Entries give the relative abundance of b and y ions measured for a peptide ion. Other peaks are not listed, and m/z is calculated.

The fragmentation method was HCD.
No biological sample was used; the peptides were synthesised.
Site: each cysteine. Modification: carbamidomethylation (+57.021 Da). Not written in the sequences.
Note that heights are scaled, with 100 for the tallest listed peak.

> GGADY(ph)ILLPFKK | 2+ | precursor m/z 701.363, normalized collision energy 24
```text
> m/z: 1255.612 | I: 2 <b11>
> m/z: 1216.638 | I: 3 <y9>
> m/z: 1127.517 | I: 2 <b10>
> m/z: 1101.611 | I: 7 <y8>
> m/z: 980.449 | I: 1 <b9>
> m/z: 883.396 | I: 45 <b8>
> m/z: 858.581 | I: 9 <y7>
> m/z: 770.312 | I: 33 <b7>
> m/z: 745.497 | I: 16 <y6>
> m/z: 672.852 | I: 4 <y11(2+)>
> m/z: 657.228 | I: 14 <b6>
> m/z: 644.341 | I: 14 <y10(2+)>
> m/z: 632.413 | I: 34 <y5>
> m/z: 608.823 | I: 17 <y9(2+)>
> m/z: 551.309 | I: 5 <y8(2+)>
> m/z: 544.144 | I: 9 <b5>
> m/z: 519.329 | I: 100 <y4>
> m/z: 422.276 | I: 3 <y3>
> m/z: 301.114 | I: 5 <b4>
> m/z: 275.208 | I: 4 <y2>
> m/z: 186.087 | I: 2 <b3>
> m/z: 147.113 | I: 7 <y1>
```

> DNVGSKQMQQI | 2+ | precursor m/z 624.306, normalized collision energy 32
```text
> m/z: 1116.510 | I: 2 <b10>
> m/z: 1018.535 | I: 3 <y9>
> m/z: 988.452 | I: 7 <b9>
> m/z: 919.467 | I: 23 <y8>
> m/z: 862.445 | I: 5 <y7>
> m/z: 860.393 | I: 11 <b8>
> m/z: 775.413 | I: 4 <y6>
> m/z: 729.353 | I: 10 <b7>
> m/z: 647.318 | I: 1 <y5>
> m/z: 601.294 | I: 4 <b6>
> m/z: 558.759 | I: 1 <b10(2+)>
> m/z: 473.199 | I: 3 <b5>
> m/z: 430.700 | I: 1 <b8(2+)>
> m/z: 388.219 | I: 2 <y3>
> m/z: 386.167 | I: 3 <b4>
> m/z: 365.180 | I: 1 <b7(2+)>
> m/z: 329.146 | I: 10 <b3>
> m/z: 301.151 | I: 3 <b6(2+)>
> m/z: 260.160 | I: 9 <y2>
> m/z: 230.077 | I: 100 <b2>
> m/z: 132.102 | I: 6 <y1>
```

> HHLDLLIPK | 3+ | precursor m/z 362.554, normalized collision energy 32
```text
> m/z: 729.404 | I: 10 <b6>
> m/z: 616.320 | I: 27 <b5>
> m/z: 503.236 | I: 39 <b4>
> m/z: 470.334 | I: 3 <y4>
> m/z: 388.209 | I: 6 <b3>
> m/z: 357.250 | I: 14 <y3>
> m/z: 308.664 | I: 2 <b5(2+)>
> m/z: 275.125 | I: 49 <b2>
> m/z: 252.122 | I: 23 <b4(2+)>
> m/z: 244.166 | I: 100 <y2>
> m/z: 194.608 | I: 1 <b3(2+)>
> m/z: 147.113 | I: 19 <y1>
> m/z: 138.066 | I: 2 <b2(2+)>
```